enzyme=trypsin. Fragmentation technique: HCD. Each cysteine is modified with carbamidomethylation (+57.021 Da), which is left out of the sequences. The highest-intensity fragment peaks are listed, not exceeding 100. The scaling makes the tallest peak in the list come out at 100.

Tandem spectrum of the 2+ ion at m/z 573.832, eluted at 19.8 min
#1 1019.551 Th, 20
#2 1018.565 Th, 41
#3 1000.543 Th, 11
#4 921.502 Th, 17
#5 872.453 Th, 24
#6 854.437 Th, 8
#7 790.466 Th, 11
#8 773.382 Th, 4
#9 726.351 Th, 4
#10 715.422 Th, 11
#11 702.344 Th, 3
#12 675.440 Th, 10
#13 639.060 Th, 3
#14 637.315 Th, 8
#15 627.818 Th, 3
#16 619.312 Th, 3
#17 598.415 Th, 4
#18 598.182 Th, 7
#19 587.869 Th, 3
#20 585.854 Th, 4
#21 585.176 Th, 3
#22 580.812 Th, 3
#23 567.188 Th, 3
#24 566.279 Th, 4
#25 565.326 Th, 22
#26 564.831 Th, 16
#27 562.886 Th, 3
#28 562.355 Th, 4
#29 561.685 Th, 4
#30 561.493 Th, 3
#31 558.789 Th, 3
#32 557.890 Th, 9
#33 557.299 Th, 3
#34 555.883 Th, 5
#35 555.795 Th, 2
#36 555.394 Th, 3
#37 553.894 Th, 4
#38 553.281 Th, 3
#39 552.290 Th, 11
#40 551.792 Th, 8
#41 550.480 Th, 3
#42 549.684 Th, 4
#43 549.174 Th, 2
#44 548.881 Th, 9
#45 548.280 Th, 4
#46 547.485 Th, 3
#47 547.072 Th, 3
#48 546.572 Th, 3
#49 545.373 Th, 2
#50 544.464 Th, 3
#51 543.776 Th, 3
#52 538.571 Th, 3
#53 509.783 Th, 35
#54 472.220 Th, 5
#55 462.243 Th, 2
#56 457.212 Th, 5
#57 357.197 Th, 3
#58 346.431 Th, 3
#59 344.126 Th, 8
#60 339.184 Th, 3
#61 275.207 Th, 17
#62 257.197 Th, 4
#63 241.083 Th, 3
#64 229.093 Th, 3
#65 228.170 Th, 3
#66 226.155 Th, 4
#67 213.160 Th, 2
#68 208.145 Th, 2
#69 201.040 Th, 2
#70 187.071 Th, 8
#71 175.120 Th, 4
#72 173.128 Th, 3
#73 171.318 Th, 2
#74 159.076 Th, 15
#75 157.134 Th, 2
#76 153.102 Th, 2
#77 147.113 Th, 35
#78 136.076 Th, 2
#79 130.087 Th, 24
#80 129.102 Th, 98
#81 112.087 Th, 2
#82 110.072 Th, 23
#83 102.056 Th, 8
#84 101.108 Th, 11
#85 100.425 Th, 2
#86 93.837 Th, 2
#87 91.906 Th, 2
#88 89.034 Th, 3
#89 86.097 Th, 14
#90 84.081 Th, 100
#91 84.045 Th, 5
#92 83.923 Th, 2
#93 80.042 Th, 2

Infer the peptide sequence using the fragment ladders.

The precursor, m/z 573.832 with charge state 2+, has neutral mass 1145.649 Da.

The y series goes from the C-terminus, and its starting value is water plus a proton (19.018):
y1 147.113: +128.095 = K
y2 275.207: +128.094 = K
y? 562.355: +287.148 = a gap that fits M + R (order open)
y? 675.440: +113.085 = L/I
y? 790.466: +115.026 = D
y? 921.502: +131.036 = M
y? 1018.565: +97.063 = P
Subtract the last y ion from the whole peptide (MH+): 128.09 = K

The b ladder begins at 1.007 (a proton) and is read from the N-terminus:
b2 226.155: +225.148 = a gap that fits K + P (order open)
b3 357.197: +131.042 = M
b4 472.220: +115.023 = D
b? 773.382: +301.162 = residues not identified by this step
b? 872.453: +99.071 = V
b? 1000.543: +128.090 = K
From the last b ion up to MH+ less water: 128.10 = K

Joining the ladders at b 773.382 and y 562.355: 188.07 = a gap that fits G + M, or S + T (order open)

Sequence with mass gaps: KPMDL<188.07>VKK. Leu and Ile weigh the same, so both are written L.

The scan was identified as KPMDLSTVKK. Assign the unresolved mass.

The gap of 188.07 is ST, calculated 188.080.
The peptide's calculated mass is 1145.648 Da.

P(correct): 99%
Peak assignments: [(84.081, "imm K-17"), (86.097, "imm L/I"), (101.108, "a(1)"), (129.102, "y(1)-18"), (130.087, "y(1)-17"), (147.113, "y(1)"), (208.145, "b(2)-18"), (226.155, "b(2)"), (257.197, "y(2)-18"), (275.207, "y(2)"), (339.184, "b(3)-18"), (344.126, "internal-PMD"), (357.197, "b(3)"), (457.212, "internal-PMDL"), (472.220, "b(4)"), (509.783, "y(9)^2"), (562.355, "y(5)"), (564.831, "prec-18^2"), (565.326, "prec-17^2"), (675.440, "y(6)"), (773.382, "b(7)"), (790.466, "y(7)"), (854.437, "b(8)-18"), (872.453, "b(8)"), (921.502, "y(8)"), (1000.543, "b(9)"), (1018.565, "y(9)")]